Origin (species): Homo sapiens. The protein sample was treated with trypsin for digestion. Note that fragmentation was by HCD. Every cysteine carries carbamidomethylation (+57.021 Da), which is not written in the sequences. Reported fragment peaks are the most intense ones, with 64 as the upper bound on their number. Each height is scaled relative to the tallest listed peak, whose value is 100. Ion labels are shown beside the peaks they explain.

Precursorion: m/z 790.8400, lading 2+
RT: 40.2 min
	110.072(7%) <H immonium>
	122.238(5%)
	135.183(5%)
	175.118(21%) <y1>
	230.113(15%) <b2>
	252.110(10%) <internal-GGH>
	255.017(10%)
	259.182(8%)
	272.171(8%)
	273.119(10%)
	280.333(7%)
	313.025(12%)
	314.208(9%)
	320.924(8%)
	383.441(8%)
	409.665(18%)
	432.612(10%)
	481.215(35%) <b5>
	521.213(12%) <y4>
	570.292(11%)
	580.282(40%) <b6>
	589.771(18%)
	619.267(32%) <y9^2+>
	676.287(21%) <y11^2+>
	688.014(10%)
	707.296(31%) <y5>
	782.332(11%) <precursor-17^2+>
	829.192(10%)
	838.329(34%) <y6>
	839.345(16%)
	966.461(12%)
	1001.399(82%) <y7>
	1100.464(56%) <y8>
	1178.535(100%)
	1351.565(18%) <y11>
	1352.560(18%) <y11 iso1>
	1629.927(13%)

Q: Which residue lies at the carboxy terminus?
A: Arginine [R].

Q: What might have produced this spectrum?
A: TQGGHVYMWGQ(+0.98)CR (0.99)

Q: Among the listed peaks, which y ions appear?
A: y1, y4, y5, y6, y7, y8, y9 and y11.